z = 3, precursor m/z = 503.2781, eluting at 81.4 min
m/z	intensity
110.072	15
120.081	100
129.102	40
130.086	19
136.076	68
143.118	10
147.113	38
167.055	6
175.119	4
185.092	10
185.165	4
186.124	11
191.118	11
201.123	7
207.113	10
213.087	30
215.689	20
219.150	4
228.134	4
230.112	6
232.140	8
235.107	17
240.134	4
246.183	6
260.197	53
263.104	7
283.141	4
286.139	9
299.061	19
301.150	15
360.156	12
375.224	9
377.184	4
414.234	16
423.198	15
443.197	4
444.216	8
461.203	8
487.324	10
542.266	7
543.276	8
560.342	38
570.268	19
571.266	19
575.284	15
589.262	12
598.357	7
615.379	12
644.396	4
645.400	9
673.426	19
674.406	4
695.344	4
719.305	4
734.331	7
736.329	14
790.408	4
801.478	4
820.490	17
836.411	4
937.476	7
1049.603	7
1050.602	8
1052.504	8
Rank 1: VPDFTQFIGKDIK
Chance of being right: 99%
Mods: none | Formula: C71H110N16O20 | Error: +2.8 ppm | Share of listed intensity explained: 48% | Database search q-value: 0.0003 | Taxon: Streptococcus mutans | Precursor neutral mass: 1506.812 Da
What each peak is:
120.08  immonium F
129.10  y(1)-18
130.09  y(1)-17
147.11  y(1)
260.20  y(2)
301.15  int(GKD)
360.16  int(PDF)
375.22  y(3)
377.18  int(FTQ)
414.23  int(IGKD)
461.20  int(PDFT)
542.27  b(5)-18
560.34  y(5)
589.26  int(PDFTQ)
673.43  y(6)
736.33  int(PDFTQF)
820.49  y(7)
1049.60  y(9)
1050.60  y(9) M+1

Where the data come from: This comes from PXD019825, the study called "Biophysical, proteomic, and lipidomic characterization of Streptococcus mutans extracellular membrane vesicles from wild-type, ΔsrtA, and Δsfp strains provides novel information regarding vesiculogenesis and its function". Organism: Streptococcus mutans serotype C. Sample details: material: cytoplasmic membrane; medium: Terleckyj defined medium; genotype: sfp deletion. Digestion: trypsin. MS instrument: Q Exactive HF.